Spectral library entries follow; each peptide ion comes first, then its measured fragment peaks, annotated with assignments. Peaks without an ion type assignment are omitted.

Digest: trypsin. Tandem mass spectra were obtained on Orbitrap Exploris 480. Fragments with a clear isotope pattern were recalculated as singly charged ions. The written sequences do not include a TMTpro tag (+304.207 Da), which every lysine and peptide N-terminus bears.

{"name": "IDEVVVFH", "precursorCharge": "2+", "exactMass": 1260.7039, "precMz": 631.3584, "x": [110.07, 120.08, 156.08, 303.14, 305.21, 390.30, 418.30, 533.32, 662.37, 733.44, 761.43, 860.50, 959.57], "h": [0.82, 0.33, 1.00, 0.23, 0.31, 0.22, 0.65, 0.13, 0.62, 0.10, 0.83, 0.68, 0.09], "annotation": ["imm(H)", "imm(F)", "y1", "y2", "cleaved tag", "a1", "b1", "b2", "b3", "a4", "b4", "b5", "b6"]}
Chance of being right: 99%